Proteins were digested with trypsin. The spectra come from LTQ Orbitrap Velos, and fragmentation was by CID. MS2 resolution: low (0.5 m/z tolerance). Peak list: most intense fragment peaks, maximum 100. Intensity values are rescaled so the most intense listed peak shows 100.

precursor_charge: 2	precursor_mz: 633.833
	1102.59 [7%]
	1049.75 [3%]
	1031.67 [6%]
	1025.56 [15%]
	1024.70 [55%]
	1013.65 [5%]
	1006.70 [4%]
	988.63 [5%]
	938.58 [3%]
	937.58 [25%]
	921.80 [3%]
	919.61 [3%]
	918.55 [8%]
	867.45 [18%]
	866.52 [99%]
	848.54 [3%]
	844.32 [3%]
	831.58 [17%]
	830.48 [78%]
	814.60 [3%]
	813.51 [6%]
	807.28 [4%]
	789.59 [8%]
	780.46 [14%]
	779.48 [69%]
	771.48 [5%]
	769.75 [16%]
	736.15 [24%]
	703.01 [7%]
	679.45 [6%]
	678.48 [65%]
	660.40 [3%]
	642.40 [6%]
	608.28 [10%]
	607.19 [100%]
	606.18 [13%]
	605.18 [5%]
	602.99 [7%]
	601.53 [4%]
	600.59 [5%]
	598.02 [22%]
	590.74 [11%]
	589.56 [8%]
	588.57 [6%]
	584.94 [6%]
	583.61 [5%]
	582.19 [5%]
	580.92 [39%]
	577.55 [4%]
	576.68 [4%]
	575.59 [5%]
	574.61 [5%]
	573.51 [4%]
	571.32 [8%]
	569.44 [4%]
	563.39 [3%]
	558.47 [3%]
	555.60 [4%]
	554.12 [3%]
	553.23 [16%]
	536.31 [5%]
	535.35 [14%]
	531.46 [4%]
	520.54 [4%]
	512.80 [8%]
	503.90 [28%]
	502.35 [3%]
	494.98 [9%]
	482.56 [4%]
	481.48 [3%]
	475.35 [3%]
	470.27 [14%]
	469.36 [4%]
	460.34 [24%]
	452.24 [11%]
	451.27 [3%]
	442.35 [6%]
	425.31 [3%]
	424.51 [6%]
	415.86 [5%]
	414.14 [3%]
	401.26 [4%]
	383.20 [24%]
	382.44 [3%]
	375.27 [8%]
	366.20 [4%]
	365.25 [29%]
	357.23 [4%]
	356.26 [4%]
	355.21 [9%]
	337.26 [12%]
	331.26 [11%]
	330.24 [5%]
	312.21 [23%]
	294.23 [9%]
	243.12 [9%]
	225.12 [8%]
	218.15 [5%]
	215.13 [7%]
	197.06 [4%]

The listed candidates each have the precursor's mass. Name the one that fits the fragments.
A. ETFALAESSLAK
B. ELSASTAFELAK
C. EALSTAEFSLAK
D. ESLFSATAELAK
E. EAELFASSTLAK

B: ELSASTAFELAK.

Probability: 0.99
Peak labels: a2 at 215.13 | y2 at 218.15 | b2-H2O at 225.12 | b2 at 243.12 | b3-H2O at 312.21 | b3 at 330.24 | y3 at 331.26 | b4-H2O at 383.20 | b4 at 401.26 | y4-H2O at 442.35 | y4 at 460.34 | b5-H2O at 470.27 | b6-H2O at 571.32 | b7-H2O at 642.40 | y6 at 678.48 | y6 isotope at 679.45 | y7 at 779.48 | y7 isotope at 780.46 | y8-H2O at 848.54 | y8 at 866.52 | y8 isotope at 867.45 | b9-H2O at 918.55 | y9 at 937.58 | y9 isotope at 938.58 | y10 at 1024.70 | y10 isotope at 1025.56 | b11-H2O at 1102.59